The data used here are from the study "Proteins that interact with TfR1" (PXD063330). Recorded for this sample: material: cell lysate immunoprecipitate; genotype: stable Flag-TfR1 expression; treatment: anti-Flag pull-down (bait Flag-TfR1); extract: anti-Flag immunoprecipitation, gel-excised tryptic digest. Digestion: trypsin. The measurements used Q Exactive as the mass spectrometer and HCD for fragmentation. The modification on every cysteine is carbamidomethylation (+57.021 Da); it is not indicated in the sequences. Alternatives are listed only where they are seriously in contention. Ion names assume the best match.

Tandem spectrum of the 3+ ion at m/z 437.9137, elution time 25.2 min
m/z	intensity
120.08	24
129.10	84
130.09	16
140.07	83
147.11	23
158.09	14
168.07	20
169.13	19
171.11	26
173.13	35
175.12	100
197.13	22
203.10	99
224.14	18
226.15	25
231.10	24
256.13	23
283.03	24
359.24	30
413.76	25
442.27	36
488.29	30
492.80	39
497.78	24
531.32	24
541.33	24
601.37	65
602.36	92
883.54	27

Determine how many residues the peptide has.
A total of 12 residues.

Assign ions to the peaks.
158.09 (y1-NH3+), 175.12 (y1+), 203.10 (a2+), 226.15 (int(PK)), 231.10 (b2+), 256.13 (int(PTG)), 359.24 (y3+), 413.76 (y7++), 442.27 (y8++), 488.29 (y4+), 492.80 (y9++), 541.33 (y10++), 601.37 (y5+), 883.54 (y8+)

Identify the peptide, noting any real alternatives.
#1 TEPTGPKLEALR, near certain, 99%

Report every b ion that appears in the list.
b2.

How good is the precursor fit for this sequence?
We calculate m/z 437.9137, so the error is -0.1 ppm.

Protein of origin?
Nuclear mitotic apparatus protein 1 (NUMA1, Q14980), residues 1115 to 1126.

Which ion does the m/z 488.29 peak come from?
The peak at m/z 488.29 is the ion y4+, which here means the last 4 residues (EALR), charge 1+.